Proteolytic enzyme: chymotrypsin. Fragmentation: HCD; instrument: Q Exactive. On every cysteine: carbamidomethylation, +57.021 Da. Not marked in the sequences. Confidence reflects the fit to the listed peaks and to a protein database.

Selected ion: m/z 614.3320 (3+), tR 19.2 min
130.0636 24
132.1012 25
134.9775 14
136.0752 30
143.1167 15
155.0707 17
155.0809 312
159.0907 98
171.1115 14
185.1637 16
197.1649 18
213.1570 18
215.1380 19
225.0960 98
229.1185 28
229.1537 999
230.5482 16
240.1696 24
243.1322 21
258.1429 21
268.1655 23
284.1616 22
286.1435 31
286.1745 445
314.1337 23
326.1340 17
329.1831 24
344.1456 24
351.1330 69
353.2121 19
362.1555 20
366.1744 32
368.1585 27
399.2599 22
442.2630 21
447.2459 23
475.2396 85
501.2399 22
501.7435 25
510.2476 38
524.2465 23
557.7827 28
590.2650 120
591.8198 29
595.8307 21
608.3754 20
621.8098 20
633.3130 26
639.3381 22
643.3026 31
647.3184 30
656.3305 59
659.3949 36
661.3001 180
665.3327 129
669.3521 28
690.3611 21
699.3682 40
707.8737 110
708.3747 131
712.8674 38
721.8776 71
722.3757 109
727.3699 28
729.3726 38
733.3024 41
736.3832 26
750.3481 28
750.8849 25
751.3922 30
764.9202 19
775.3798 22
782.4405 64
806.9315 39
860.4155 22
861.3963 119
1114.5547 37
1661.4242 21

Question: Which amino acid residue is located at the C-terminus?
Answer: Leucine or isoleucine (L/I)

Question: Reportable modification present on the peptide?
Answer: None to report.

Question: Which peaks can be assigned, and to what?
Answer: 132.1012 -> y1 +L, 229.1537 -> y2 +P, 286.1745 -> y3 +G, 399.2599 -> y4 +I, 225.0960 -> b2 +HS, 362.1555 -> b3 +H, 475.2396 -> b4 +I, 590.2650 -> b5 +D, 661.3001 -> b6 +A, 501.2399 -> b9^2 +PKD, 1114.5547 -> b10 +I, 557.7827 -> b10^2, 665.3327 -> b13^2 +ASG, 721.8776 -> b14^2 +L, 806.9315 -> b16^2 +IG, 268.1655 -> y3-H2O, 344.1456 -> b3-H2O, 229.1185 -> b4-H2O^2, 656.3305 -> b13-H2O^2, 712.8674 -> b14-H2O^2, 447.2459 -> a4, 143.1167 -> GL-CO internal, 155.0809 -> GP internal, 171.1115 -> GL internal, 258.1429 -> SGL internal, 329.1831 -> IASG internal, 366.1744 -> HID internal, 501.7435 -> b9^2 iso1, 722.3757 -> b14^2 iso1

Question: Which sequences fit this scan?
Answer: HSHIDAPKDIASGLIGPL
How sure: 99%
Runners-up: none